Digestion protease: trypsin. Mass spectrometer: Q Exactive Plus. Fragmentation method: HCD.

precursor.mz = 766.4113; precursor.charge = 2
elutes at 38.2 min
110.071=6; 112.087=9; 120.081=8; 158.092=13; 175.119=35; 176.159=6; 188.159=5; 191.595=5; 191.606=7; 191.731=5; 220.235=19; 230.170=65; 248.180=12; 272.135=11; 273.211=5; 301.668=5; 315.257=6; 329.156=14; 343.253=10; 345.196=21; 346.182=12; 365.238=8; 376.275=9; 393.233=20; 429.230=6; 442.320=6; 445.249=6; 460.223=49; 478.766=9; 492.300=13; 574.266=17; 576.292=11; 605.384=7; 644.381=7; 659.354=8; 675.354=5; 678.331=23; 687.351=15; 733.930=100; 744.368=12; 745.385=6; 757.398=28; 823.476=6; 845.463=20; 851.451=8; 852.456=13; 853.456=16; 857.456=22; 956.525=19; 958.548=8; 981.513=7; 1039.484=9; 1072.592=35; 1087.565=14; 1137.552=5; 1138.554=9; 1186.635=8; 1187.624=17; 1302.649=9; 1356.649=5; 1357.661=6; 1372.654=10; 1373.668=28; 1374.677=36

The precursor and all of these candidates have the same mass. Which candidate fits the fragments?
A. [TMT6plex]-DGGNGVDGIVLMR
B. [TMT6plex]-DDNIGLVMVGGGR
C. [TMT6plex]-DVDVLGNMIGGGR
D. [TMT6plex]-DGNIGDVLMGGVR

Choose B, [TMT6plex]-DDNIGLVMVGGGR. The matched b and y ions number 3 for A, 18 for B, 5 for C and 3 for D.

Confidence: 99%
Marked peaks:
* 175.12 = y1
* 346.18 = y4
* 445.25 = y5
* 576.29 = y6
* 675.35 = y7
* 845.46 = y9
* 958.55 = y10
* 1072.59 = y11
* 1187.62 = y12
* 345.20 = b1
* 460.22 = b2
* 574.27 = b3
* 687.35 = b4
* 744.37 = b5
* 857.46 = b6
* 956.53 = b7
* 1087.57 = b8
* 1186.64 = b9
* 158.09 = y1-NH3
* 272.14 = y3-NH3
* 329.16 = y4-NH3
* 659.35 = a4
* 757.40 = parent-H2O^2
* 112.09 = imm R-NH3
* 230.17 = cleaved tag